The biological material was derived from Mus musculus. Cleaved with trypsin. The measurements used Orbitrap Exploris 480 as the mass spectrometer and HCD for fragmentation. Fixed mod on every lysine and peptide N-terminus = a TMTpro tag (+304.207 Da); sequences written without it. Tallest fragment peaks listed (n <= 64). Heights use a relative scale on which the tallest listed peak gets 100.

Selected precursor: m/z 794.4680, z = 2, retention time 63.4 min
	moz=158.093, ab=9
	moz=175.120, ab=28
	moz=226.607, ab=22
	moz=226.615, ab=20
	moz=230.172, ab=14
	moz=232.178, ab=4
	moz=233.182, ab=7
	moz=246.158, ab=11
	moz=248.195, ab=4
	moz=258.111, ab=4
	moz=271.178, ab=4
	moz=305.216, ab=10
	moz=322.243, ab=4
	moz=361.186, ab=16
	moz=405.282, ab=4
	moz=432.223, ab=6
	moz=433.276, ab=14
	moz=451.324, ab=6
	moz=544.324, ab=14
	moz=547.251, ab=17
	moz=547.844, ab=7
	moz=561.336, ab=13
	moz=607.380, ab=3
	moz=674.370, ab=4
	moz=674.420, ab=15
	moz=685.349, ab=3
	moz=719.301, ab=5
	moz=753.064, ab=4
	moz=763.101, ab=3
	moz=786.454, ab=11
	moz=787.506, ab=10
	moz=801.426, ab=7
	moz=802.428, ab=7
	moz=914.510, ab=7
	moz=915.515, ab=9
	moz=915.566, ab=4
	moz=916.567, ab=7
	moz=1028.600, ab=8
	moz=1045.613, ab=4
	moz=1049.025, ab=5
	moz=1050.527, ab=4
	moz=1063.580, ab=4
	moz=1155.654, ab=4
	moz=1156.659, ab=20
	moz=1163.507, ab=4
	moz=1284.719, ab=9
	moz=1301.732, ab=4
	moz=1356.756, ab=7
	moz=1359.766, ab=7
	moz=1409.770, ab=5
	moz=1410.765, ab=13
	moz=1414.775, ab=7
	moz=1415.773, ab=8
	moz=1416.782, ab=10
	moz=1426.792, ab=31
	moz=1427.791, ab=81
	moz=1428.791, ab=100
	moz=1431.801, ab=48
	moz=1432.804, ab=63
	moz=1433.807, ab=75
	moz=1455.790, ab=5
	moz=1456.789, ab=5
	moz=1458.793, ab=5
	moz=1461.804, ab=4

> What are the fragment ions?
175.12 y1 +R
544.32 y4 +QQL
801.43 y6 +QE
914.51 y7 +L
1155.65 y9 +QL
433.28 b1 +Q
561.34 b2 +Q
674.42 b3 +L
787.51 b4 +L
915.57 b5 +Q
158.09 y1-NH3
271.18 y2-NH3
405.28 a1
305.22 whole tag
915.52 y7 isotope

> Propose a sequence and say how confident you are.
QQLLQEQQLR - 99%

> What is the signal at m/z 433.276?
The m/z 433.276 peak is b1, meaning the first residue (Q), charge 1+.

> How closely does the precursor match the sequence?
Against the calculated m/z of 794.4605, the error is +9.4 ppm.